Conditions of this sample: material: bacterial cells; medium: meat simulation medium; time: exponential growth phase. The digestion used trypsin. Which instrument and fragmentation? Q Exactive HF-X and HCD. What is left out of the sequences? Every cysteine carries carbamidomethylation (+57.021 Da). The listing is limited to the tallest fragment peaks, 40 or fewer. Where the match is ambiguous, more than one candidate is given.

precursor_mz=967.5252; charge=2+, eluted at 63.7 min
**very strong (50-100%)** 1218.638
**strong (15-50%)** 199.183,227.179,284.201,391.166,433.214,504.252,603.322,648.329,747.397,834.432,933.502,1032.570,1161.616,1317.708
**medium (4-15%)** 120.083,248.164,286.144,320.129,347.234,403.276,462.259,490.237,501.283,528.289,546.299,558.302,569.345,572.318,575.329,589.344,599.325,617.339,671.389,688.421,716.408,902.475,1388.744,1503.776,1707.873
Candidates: {"ILGFDAVGEVVSVGEDVTK": "99%"}
Molecular formula: C86H140N20O30 | Error: +16.2 ppm | Matched intensity: 84% | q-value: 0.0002 | Order taken from the database: G14-E15, T18-K19
Ions assigned:
m/z 120.083: imm. F
m/z 199.183: a2
m/z 227.179: b2
m/z 248.164: y2
m/z 284.201: b3
m/z 286.144: int DAV
m/z 320.129: int GFD
m/z 347.234: y3
m/z 391.166: int GFDA
m/z 433.214: int LGFD
m/z 462.259: y4
m/z 528.289: b5-H2O
m/z 546.299: b5
m/z 589.344: a6
m/z 599.325: b6-H2O
m/z 617.339: b6
m/z 648.329: y6
m/z 716.408: b7
m/z 747.397: y7
m/z 834.432: y8
m/z 902.475: b9
m/z 933.502: y9
m/z 1032.570: y10
m/z 1161.616: y11
m/z 1218.638: y12
m/z 1317.708: y13
m/z 1388.744: y14
m/z 1503.776: y15
m/z 1707.873: y17